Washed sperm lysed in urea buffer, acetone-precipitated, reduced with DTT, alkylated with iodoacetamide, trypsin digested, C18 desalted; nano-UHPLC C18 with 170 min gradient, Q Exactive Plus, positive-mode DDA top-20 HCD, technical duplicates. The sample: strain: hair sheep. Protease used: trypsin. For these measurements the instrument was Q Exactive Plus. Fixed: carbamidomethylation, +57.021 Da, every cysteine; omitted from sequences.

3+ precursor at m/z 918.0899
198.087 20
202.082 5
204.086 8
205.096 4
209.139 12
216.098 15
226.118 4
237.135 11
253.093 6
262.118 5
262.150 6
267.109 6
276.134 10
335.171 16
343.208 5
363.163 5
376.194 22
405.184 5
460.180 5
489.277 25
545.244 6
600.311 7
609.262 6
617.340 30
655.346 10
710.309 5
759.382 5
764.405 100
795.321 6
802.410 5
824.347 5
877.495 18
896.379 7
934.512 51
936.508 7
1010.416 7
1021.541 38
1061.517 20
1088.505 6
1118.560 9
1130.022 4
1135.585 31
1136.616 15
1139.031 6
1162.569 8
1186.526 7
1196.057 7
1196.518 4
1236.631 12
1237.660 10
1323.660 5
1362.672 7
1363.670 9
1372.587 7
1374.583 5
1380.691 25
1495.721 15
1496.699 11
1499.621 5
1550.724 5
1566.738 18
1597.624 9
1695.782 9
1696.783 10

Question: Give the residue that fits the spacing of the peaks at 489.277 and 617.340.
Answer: A gap of 128.063 fits glutamine (Q), residue mass 128.059.

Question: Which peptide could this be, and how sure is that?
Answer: ASGFNTGAVDHEADGSTNSGIFQINSR - 99%

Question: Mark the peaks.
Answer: 198.087 b3-18, 202.082 NS internal, 205.096 GF internal, 216.098 b3, 253.093 DH internal, 262.118 FN internal, 262.150 y2, 267.109 HE internal, 276.134 FQ internal, 335.171 a4, 363.163 b4, 376.194 y3, 460.180 b5-17, 489.277 y4, 600.311 y5-17, 617.340 y5, 764.405 y6, 877.495 y7, 934.512 y8, 1021.541 y9, 1118.560 y10-17, 1130.022 y22-17^2, 1135.585 y10, 1186.526 b12, 1236.631 y11, 1323.660 y12, 1362.672 y13-18, 1363.670 y13-17, 1372.587 b14, 1380.691 y13, 1495.721 y14, 1499.621 b16-17, 1566.738 y15, 1695.782 y16, 1696.783 y16 13C

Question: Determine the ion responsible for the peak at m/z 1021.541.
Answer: The m/z 1021.541 peak is y9, meaning the last 9 residues (SGIFQINSR), charge 1+.

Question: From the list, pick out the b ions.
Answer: b3, b4, b12 and b14.